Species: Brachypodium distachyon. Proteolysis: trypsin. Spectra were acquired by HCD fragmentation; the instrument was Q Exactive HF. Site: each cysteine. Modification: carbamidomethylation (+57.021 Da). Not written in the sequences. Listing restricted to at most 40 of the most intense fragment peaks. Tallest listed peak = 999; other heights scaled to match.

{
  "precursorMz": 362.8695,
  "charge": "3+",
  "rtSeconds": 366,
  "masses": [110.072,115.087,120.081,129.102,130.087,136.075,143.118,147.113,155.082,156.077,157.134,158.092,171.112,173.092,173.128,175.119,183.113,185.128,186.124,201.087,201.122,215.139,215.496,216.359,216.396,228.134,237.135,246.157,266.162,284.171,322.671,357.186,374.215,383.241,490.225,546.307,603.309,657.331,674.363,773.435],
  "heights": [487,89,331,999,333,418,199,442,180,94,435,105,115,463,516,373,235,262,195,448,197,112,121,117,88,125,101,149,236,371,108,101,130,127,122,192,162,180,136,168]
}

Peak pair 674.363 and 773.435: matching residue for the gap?
The two peaks differ by 99.072; this matches valine (V), residue mass 99.068.

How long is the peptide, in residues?
The peptide is 9 residues long.

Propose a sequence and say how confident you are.
1. IAEVQYVHK (very strong)

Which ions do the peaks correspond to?
  147.113 y1+
  284.171 y2+
  383.241 y3+
  546.307 y4+
  674.363 y5+
  773.435 y6+
  185.128 b2+
  129.102 y1-H2O+
  130.087 y1-NH3+
  266.162 y2-H2O+
  657.331 y5-NH3+
  157.134 a2+
  110.072 immonium H
  136.075 immonium Y

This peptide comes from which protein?
Elongation factor G, chloroplastic (LOC100820968, A0A0Q3E7E5), residues 561 to 569.